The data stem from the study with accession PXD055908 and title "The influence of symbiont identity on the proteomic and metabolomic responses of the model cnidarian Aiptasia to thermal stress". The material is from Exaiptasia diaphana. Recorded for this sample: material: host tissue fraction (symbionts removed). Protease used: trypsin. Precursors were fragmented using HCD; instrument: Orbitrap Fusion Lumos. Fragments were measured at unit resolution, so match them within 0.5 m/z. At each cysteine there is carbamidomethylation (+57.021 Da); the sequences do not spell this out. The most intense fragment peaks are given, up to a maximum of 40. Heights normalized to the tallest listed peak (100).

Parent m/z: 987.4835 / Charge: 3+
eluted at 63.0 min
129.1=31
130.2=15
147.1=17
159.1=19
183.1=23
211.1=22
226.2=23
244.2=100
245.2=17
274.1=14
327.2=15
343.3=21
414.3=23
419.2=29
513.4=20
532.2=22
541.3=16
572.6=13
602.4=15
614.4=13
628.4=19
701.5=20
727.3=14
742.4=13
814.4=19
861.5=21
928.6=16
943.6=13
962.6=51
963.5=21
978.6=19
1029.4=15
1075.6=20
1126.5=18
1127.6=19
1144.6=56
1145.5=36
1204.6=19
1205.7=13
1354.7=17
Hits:
- SPTKVDWNTDPIICEEITCSSLAVPK - near certain, 99%
Mods: only the fixed ones | Theoretical neutral mass: 2959.4307 Da | Error: -0.7 ppm | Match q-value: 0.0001 | Protein: Sushi, von Willebrand factor type A, EGF and pentraxin domain-containing protein 1-like (A0A913XUJ7) | Precursor neutral mass: 2959.429 Da | Residues whose order the peaks leave open: S1-V5, W7-N8, P11-I12, I13-E15, S21-L22
Interpreted peaks: 129.1 = y(1)-H2O, 147.1 = y(1), 159.1 = W immonium, 226.2 = y(2)-H2O, 244.2 = y(2), 343.3 = y(3), 414.3 = y(4), 513.4 = b(5), 614.4 = y(6), 628.4 = b(6), 701.5 = y(7), 814.4 = b(7) or b(14)^2, 861.5 = y(8), 928.6 = b(8), 943.6 = b(16)^2, 962.6 = y(9), 963.5 = y(9) iso1, 1029.4 = b(9), 1075.6 = y(10), 1126.5 = b(10)-H2O, 1127.6 = b(10)-NH3, 1144.6 = b(10), 1145.5 = b(10) iso1, 1204.6 = y(11), 1205.7 = y(11) iso1, 1354.7 = b(12)